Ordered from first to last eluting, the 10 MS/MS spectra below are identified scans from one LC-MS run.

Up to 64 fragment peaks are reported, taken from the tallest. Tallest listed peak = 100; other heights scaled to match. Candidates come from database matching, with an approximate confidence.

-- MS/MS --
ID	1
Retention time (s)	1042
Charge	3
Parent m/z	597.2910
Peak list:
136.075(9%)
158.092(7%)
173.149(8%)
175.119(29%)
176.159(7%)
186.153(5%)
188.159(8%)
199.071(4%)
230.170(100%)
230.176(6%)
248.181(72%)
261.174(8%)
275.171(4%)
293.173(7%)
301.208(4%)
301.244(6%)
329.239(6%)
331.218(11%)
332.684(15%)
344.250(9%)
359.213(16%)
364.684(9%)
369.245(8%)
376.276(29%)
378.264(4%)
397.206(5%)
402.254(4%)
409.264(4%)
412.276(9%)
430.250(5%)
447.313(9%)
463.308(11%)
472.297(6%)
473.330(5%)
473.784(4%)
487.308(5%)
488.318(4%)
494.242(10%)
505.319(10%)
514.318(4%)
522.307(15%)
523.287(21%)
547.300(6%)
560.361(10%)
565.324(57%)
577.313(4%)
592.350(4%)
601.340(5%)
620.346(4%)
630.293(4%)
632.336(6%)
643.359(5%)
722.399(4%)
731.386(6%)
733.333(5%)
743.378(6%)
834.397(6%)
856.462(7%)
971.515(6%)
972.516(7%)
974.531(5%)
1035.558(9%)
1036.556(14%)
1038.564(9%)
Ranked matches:
- (tmt)-VM(ox)HDEVSDTENIR, probable
Theoretical neutral mass: 1788.8515 Da
Explained intensity: 26%
Peak labels: 158.09 = y1-NH3, 175.12 = y1, 230.17 = tag ion, 301.24 = a1, 329.24 = b1, 364.68 = b4²⁺, 412.28 = b2-CH4SO, 630.29 = b9²⁺, 632.34 = y5, 834.40 = y7

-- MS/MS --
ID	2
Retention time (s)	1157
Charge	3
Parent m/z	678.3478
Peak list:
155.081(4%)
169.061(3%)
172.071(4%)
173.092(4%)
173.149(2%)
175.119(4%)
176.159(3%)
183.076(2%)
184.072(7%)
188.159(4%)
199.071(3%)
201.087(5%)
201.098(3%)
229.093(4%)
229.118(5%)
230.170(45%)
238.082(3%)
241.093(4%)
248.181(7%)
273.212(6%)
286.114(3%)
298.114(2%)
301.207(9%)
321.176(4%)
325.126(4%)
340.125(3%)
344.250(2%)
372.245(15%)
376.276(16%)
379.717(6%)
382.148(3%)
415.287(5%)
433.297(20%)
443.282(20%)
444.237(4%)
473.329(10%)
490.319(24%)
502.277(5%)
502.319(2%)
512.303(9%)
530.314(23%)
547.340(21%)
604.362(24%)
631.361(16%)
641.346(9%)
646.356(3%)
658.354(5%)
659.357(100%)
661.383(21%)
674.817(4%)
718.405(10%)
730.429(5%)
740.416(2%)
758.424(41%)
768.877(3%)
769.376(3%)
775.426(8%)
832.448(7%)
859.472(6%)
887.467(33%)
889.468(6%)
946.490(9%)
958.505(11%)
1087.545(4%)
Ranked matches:
- (tmt)-AAASEVEAEGGGGGGGGGGK(tmt), confident
Theoretical neutral mass: 2032.0227 Da
Explained intensity: 83%
Organism: Rattus norvegicus
Peak labels: 172.07 = internal GGG, 173.09 = internal EA-CO, 183.08 = internal EA-H2O, 201.09 = internal EA, 229.09 = internal GGGG, 229.12 = internal EV, 230.17 = tag ion, 273.21 = a1, 301.21 = b1, 344.25 = a2, 372.25 = b2, 376.28 = y1, 415.29 = a3, 433.30 = y2, 443.28 = b3, 490.32 = y3, 502.32 = a4, 512.30 = b4-H2O, 530.31 = b4, 547.34 = y4, 604.36 = y5, 631.36 = a5, 641.35 = b5-H2O, 659.36 = b5, 661.38 = y6, 718.41 = y7, 730.43 = a6, 740.42 = b6-H2O, 758.42 = b6, 775.43 = y8, 832.45 = y9, 859.47 = a7, 887.47 = b7, 889.47 = y10, 946.49 = y11, 958.51 = b8, 1087.55 = b9

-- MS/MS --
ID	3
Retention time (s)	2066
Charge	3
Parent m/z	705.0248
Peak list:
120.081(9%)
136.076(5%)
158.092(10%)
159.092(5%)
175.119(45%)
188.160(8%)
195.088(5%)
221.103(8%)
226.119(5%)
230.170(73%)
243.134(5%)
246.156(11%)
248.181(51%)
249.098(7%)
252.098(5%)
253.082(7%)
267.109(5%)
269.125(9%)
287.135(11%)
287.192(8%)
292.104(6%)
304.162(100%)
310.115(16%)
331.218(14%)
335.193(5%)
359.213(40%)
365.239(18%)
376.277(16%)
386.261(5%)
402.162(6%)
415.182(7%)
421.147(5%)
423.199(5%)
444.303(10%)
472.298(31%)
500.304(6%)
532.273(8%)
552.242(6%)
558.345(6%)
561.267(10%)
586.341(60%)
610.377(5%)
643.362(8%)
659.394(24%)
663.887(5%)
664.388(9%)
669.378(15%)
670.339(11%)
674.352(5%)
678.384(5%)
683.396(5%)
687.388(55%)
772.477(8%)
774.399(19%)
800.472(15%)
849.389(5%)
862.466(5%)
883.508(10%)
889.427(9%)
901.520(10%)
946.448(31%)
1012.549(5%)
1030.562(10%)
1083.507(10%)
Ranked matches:
- (tmt)-EINTLTEHGDLELDER, confident
Theoretical neutral mass: 2112.0538 Da
Explained intensity: 73%
Organism: Rattus norvegicus
Peak labels: 158.09 = y1-NH3, 175.12 = y1, 195.09 = internal HG, 230.17 = tag ion, 243.13 = internal LE, 249.10 = internal EH-H2O, 267.11 = internal EH, 287.14 = y2-NH3, 304.16 = y2, 310.12 = internal HGD, 331.22 = a1, 359.21 = b1, 402.16 = y3-NH3, 415.18 = internal GDLE, 423.20 = internal HGDL, 444.30 = a2, 472.30 = b2, 532.27 = y4, 558.35 = a3, 586.34 = b3, 659.39 = a4, 669.38 = b4-H2O, 670.34 = b10²⁺, 687.39 = b4, 772.48 = a5, 774.40 = y6, 800.47 = b5, 883.51 = b6-H2O, 889.43 = y7, 901.52 = b6, 946.45 = y8, 1012.55 = b7-H2O, 1030.56 = b7, 1083.51 = y9

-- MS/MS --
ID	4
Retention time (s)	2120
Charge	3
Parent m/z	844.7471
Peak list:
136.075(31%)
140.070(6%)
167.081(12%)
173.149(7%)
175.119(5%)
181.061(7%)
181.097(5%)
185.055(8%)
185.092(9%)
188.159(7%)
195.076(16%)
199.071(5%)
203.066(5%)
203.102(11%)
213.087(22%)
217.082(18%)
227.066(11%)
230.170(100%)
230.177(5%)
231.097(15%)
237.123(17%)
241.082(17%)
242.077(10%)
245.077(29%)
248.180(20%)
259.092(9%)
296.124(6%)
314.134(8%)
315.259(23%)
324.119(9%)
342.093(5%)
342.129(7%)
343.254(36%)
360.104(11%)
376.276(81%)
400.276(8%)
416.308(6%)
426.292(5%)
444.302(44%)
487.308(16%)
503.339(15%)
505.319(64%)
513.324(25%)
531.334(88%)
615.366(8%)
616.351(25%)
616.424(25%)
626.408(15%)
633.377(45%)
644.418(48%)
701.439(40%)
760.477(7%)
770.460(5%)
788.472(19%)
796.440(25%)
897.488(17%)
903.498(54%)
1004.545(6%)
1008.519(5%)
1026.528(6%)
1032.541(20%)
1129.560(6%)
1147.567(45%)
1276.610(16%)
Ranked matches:
- (tmt)-LTSIGSDEDEETETYQEK(tmt), confident
Theoretical neutral mass: 2531.2168 Da
Explained intensity: 87%
Organism: Rattus norvegicus
Peak labels: 136.08 = Y immonium, 185.06 = internal SD-H2O, 203.07 = internal SD, 203.10 = internal ET-CO, 213.09 = internal ET-H2O, 217.08 = internal DE-CO, 227.07 = internal DE-H2O, 230.17 = tag ion, 231.10 = internal ET, 241.08 = internal EE-H2O, 245.08 = internal DE, 259.09 = internal EE, 315.26 = a1, 342.09 = internal DED-H2O, 343.25 = b1, 360.10 = internal DED, 376.28 = y1, 416.31 = a2, 426.29 = b2-H2O, 444.30 = b2, 487.31 = y2-H2O, 503.34 = a3, 505.32 = y2, 513.32 = b3-H2O, 531.33 = b3, 615.37 = y3-H2O, 616.35 = y3-NH3, 616.42 = a4, 626.41 = b4-H2O, 633.38 = y3, 644.42 = b4, 701.44 = b5, 760.48 = a6, 770.46 = b6-H2O, 788.47 = b6, 796.44 = y4, 897.49 = y5, 903.50 = b7, 1004.55 = a8, 1008.52 = y6-H2O, 1026.53 = y6, 1032.54 = b8, 1129.56 = b9-H2O, 1147.57 = b9, 1276.61 = b10

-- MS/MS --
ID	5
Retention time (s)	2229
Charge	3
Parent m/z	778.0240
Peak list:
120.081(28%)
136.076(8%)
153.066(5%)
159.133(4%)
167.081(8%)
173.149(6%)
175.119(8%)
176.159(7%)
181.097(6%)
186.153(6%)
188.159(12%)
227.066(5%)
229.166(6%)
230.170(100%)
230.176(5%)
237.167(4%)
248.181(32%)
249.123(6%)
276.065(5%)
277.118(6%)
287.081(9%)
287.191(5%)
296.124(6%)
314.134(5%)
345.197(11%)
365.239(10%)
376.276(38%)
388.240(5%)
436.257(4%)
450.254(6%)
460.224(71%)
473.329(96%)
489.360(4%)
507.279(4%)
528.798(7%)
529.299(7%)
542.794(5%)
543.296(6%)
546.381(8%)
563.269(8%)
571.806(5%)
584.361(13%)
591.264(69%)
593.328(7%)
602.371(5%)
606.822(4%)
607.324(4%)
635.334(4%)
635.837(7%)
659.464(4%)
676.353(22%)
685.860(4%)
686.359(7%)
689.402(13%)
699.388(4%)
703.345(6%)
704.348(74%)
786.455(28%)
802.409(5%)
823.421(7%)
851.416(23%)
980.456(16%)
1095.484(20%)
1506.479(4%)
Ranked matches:
- (tmt)-DDMIFEDC(cam)GSM(ox)PSEPK(tmt), confident
Theoretical neutral mass: 2331.0475 Da
Explained intensity: 72%
Organism: Rattus norvegicus
Peak labels: 120.08 = F immonium, 230.17 = tag ion, 237.17 = y2²⁺, 249.12 = internal FE-CO, 276.07 = internal DC(cam), 277.12 = internal FE, 296.12 = internal PSE-H2O, 314.13 = internal PSE, 345.20 = b1, 376.28 = y1, 460.22 = b2, 473.33 = y2, 563.27 = a3, 584.36 = y3-H2O, 591.26 = b3, 602.37 = y3, 676.35 = a4, 689.40 = y4, 704.35 = b4, 786.46 = y5, 823.42 = a5, 851.42 = b5, 980.46 = b6, 1095.48 = b7

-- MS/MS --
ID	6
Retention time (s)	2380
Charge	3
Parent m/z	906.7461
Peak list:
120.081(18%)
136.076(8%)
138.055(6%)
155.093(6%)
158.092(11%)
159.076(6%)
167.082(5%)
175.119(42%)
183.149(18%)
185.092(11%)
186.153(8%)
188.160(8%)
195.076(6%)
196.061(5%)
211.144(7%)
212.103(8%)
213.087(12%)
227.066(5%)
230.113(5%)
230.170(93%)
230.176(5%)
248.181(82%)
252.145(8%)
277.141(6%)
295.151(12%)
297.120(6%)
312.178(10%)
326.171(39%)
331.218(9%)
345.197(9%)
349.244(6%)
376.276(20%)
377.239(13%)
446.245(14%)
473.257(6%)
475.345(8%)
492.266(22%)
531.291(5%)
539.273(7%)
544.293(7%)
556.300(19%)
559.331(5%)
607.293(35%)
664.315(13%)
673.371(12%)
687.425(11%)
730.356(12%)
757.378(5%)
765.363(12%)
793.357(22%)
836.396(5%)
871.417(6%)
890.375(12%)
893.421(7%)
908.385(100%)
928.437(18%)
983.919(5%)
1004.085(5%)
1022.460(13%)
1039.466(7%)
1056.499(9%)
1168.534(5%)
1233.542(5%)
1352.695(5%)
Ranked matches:
- (tmt)-FDDGEDPLDAETQQGGGSNPFHR, confident
Theoretical neutral mass: 2717.2157 Da
Explained intensity: 64%
Organism: Rattus norvegicus
Peak labels: 120.08 = F immonium, 158.09 = y1-NH3, 175.12 = y1, 183.15 = internal PL-CO, 185.09 = internal DP-CO, 211.14 = internal PL, 212.10 = internal NP, 213.09 = internal DP, 230.11 = internal TQ, 230.17 = tag ion, 295.15 = y2-NH3, 312.18 = y2, 326.17 = internal DPL, 349.24 = a1, 377.24 = b1, 492.27 = b2, 539.27 = y4-NH3, 556.30 = y4, 607.29 = b3, 664.32 = b4, 757.38 = y6, 765.36 = a5, 793.36 = b5, 871.42 = y8, 890.38 = b6-H2O, 908.39 = b6, 928.44 = y9, 1039.47 = y10-NH3, 1056.50 = y10, 1233.54 = b9

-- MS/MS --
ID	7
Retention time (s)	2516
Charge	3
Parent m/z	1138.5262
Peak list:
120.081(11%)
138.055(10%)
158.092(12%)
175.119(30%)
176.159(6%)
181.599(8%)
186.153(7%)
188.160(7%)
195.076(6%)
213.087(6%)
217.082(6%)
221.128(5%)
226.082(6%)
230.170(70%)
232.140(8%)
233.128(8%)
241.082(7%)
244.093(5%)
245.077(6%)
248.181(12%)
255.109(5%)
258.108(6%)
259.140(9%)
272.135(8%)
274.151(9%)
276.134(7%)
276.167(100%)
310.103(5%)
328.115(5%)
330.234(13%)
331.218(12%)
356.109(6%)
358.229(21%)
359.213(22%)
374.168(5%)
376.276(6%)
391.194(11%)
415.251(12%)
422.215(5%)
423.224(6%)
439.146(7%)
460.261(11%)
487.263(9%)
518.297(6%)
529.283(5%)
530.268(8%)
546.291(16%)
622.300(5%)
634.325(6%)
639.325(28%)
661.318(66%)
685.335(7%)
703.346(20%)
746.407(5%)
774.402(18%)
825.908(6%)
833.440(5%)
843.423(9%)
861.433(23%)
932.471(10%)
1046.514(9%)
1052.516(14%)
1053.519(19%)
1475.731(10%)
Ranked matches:
- (tmt)-QGMDLSANQDEETDQETFQLEIDRDTR, confident
Theoretical neutral mass: 3412.5528 Da
Explained intensity: 63%
Organism: Rattus norvegicus
Peak labels: 120.08 = F immonium, 158.09 = y1-NH3, 175.12 = y1, 217.08 = internal TD, 230.17 = tag ion, 244.09 = internal QD, 245.08 = internal DE, 258.11 = internal QE, 259.14 = y2-NH3, 272.14 = internal DR, 274.15 = y4²⁺, 276.13 = internal FQ, 276.17 = y2, 330.23 = a1, 358.23 = b1, 374.17 = y3-NH3, 391.19 = y3, 415.25 = b2, 518.30 = a3, 529.28 = y4-H2O, 530.27 = y4-NH3, 546.29 = b3, 661.32 = b4, 746.41 = a5, 774.40 = b5, 825.91 = y13²⁺, 833.44 = a6, 843.42 = b6-H2O, 861.43 = b6, 932.47 = b7, 1046.51 = b8

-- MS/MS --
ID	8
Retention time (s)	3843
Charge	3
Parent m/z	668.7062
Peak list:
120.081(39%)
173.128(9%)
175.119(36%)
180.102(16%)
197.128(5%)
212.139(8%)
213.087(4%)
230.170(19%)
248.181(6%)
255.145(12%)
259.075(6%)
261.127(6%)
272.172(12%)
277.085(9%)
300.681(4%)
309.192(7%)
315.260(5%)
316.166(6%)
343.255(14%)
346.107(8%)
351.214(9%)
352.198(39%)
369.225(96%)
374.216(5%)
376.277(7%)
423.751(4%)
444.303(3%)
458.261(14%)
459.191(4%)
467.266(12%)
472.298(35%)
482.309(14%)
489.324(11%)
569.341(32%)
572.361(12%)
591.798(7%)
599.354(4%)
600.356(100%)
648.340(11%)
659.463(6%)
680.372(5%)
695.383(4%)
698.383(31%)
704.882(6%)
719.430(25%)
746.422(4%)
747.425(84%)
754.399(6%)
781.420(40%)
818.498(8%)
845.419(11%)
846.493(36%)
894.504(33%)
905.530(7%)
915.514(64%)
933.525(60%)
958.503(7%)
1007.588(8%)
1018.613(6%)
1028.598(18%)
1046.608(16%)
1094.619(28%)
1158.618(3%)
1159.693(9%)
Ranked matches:
- (tmt)-LEQFVSILM(ox)ESIPPR, confident
Theoretical neutral mass: 2003.0964 Da
Explained intensity: 85%
Organism: Rattus norvegicus
Peak labels: 120.08 = F immonium, 175.12 = y1, 230.17 = tag ion, 255.15 = y2-NH3, 259.08 = internal M(ox)E-H2O, 261.13 = internal LM(ox), 272.17 = y2, 277.09 = internal M(ox)E, 315.26 = a1, 343.26 = b1, 351.21 = y3-H2O, 352.20 = y3-NH3, 369.23 = y3, 444.30 = a2, 472.30 = b2, 482.31 = y4, 569.34 = y5, 572.36 = a3, 600.36 = b3, 680.37 = y6-H2O, 698.38 = y6, 719.43 = a4, 747.43 = b4, 781.42 = y7-CH4SO, 818.50 = a5, 845.42 = y7, 846.49 = b5, 894.50 = y8-CH4SO, 905.53 = a6, 915.51 = b6-H2O, 933.53 = b6, 958.50 = y8, 1007.59 = y9-CH4SO, 1018.61 = a7, 1028.60 = b7-H2O, 1046.61 = b7, 1094.62 = y10-CH4SO, 1158.62 = y10, 1159.69 = b8

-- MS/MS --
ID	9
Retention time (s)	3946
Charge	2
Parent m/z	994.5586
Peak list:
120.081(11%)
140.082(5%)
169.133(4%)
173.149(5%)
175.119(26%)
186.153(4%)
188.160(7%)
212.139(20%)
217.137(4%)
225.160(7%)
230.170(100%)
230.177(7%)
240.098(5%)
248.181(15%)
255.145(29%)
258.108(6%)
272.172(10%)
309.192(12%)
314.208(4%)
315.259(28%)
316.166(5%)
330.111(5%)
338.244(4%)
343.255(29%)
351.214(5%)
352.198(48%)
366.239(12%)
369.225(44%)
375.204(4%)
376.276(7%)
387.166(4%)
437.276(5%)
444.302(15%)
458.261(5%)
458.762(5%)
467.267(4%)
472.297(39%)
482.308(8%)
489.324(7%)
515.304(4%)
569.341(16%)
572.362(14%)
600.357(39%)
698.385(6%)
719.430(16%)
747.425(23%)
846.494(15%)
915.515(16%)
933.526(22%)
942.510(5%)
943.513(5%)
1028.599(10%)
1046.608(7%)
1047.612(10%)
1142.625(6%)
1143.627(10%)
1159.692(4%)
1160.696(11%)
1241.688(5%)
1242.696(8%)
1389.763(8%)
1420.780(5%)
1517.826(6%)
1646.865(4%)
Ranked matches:
- (tmt)-LEQFVSILMESIPPR, confident
Theoretical neutral mass: 1987.1015 Da
Explained intensity: 74%
Organism: Rattus norvegicus
Peak labels: 120.08 = F immonium, 175.12 = y1, 230.17 = tag ion, 240.10 = internal EQ-H2O, 255.15 = y2-NH3, 258.11 = internal EQ, 272.17 = y2, 314.21 = internal SIL, 315.26 = a1, 343.26 = b1, 351.21 = y3-H2O, 352.20 = y3-NH3, 369.23 = y3, 375.20 = internal QFV, 444.30 = a2, 472.30 = b2, 482.31 = y4, 569.34 = y5, 572.36 = a3, 600.36 = b3, 698.39 = y6, 719.43 = a4, 747.43 = b4, 846.49 = b5, 915.52 = b6-H2O, 933.53 = b6, 942.51 = y8, 943.51 = y8 M+1, 1028.60 = b7-H2O, 1046.61 = b7, 1142.63 = y10, 1159.69 = b8, 1241.69 = y11

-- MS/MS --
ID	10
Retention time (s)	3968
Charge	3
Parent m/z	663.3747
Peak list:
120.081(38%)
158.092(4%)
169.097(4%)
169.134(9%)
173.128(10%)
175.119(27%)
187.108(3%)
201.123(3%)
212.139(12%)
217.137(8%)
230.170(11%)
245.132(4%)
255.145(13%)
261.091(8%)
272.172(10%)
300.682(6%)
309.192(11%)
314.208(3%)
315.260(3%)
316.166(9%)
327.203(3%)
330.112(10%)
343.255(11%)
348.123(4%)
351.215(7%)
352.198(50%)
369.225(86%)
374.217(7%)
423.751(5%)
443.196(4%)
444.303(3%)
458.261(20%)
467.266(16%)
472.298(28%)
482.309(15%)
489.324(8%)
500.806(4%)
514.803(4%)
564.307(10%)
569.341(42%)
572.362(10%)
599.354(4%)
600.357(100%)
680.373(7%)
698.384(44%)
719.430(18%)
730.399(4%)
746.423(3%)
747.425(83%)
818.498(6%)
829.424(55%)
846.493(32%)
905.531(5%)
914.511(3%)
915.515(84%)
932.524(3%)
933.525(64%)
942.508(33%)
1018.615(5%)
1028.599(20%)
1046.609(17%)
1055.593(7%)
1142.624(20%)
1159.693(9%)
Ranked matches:
- (tmt)-LEQFVSILMESIPPR, confident
Theoretical neutral mass: 1987.1015 Da
Explained intensity: 88%
Organism: Rattus norvegicus
Peak labels: 120.08 = F immonium, 158.09 = y1-NH3, 169.10 = internal VS-H2O, 173.13 = internal SI-CO, 175.12 = y1, 187.11 = internal VS, 201.12 = internal SI, 217.14 = internal LM-CO, 230.17 = tag ion, 245.13 = internal LM, 255.15 = y2-NH3, 261.09 = internal ME, 272.17 = y2, 314.21 = internal SIL, 315.26 = a1, 330.11 = internal MES-H2O, 343.26 = b1, 348.12 = internal MES, 351.22 = y3-H2O, 352.20 = y3-NH3, 369.23 = y3, 444.30 = a2, 472.30 = b2, 482.31 = y4, 569.34 = y5, 572.36 = a3, 600.36 = b3, 680.37 = y6-H2O, 698.38 = y6, 719.43 = a4, 730.40 = b4-NH3, 747.43 = b4, 818.50 = a5, 829.42 = y7, 846.49 = b5, 905.53 = a6, 915.52 = b6-H2O, 933.53 = b6, 942.51 = y8, 1018.62 = a7, 1028.60 = b7-H2O, 1046.61 = b7, 1055.59 = y9, 1142.62 = y10, 1159.69 = b8

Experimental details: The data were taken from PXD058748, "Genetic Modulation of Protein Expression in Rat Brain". The analysed material came from Rattus norvegicus. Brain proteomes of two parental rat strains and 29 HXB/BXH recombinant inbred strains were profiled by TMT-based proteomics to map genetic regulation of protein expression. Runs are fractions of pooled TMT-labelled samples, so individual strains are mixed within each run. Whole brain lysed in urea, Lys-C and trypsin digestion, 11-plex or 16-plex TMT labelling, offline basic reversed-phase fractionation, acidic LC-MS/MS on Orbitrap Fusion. Experimental condition: material: whole brain. The protease here was trypsin. Spectra from Orbitrap Fusion, fragmentation method HCD.